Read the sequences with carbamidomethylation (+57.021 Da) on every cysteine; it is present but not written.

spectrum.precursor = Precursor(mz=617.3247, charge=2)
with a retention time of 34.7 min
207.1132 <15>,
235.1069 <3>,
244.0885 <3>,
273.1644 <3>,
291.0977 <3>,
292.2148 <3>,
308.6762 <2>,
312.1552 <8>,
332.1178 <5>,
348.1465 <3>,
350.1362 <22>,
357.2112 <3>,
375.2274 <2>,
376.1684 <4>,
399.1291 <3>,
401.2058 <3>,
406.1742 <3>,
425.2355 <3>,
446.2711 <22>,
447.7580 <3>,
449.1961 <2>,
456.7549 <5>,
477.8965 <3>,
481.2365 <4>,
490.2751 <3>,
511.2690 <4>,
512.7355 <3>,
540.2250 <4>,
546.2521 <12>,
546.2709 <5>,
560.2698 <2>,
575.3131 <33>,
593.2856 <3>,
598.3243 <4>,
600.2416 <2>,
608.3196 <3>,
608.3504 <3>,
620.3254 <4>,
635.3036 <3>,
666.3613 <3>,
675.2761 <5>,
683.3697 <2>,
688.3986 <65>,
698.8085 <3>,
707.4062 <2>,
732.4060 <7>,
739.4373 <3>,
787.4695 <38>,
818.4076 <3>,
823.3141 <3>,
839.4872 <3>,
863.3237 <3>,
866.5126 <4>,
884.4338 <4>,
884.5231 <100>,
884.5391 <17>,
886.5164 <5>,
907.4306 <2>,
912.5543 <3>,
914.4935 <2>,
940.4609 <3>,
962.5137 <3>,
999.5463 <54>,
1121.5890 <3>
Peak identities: 446.27 y4, 575.31 y5 +E, 688.40 y6 +L, 787.47 y7 +V, 884.52 y8 +P, 999.55 y9 +D, 235.11 b2 +SF, 350.14 b3 +D, 546.25 b5 +PV, 866.51 y8-H2O, 332.12 b3-H2O, 207.11 a2, 608.32 precursor-H2O²⁺, 312.16 int. DPV, 401.21 int. EALS
Leading candidate: SFDPVLEALSR
Match confidence: 99%
Mass error: -4.3 ppm
Share of listed intensity explained: 69%
Bond coverage: 6 of 10
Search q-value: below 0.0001
Protein's organism: Mus musculus
Observed mass: 1232.635 Da

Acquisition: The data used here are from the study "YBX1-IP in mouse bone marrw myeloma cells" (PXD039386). The sample was prepared from Mus musculus. The sample: material: bone marrow myeloma cells; treatment: immunoprecipitation with anti-YBX1 antibody; extract: YBX1 immunoprecipitate, in-gel trypsin digest. Protease used: trypsin. Spectra were acquired by CID fragmentation; the instrument was Q Exactive HF.